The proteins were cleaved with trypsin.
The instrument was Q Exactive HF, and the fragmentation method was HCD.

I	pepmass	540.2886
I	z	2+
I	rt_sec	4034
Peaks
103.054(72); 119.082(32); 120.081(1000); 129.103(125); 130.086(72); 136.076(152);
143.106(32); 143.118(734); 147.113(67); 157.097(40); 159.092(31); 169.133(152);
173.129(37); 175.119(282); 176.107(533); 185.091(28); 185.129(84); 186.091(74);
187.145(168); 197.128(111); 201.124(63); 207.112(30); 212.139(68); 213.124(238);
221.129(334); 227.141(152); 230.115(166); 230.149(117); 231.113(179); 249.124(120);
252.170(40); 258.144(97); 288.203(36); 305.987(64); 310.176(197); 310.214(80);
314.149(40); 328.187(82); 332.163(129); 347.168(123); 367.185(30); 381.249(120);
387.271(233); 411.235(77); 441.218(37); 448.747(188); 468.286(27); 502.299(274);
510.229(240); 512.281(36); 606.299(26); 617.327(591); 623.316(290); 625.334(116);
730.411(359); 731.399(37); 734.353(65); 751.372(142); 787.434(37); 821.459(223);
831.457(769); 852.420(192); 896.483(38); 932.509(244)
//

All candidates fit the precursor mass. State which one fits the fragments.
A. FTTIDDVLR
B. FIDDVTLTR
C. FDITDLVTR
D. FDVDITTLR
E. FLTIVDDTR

FTTIDDVLR (A). Count the b and y ions that match: 9 for A, 2 for B, 2 for C, 3 for D and 2 for E.

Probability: 0.99
Ion assignments:
imm(F)	120.081
y7+	831.457
y5+	617.327
y6+	730.411
a2+	221.129
y1+	175.119
y4+	502.299
y8+	932.509
y3+	387.271
b2-H2O+	231.113
b3-H2O+	332.163
b2+	249.124
internal-DVL	328.187
y2+	288.203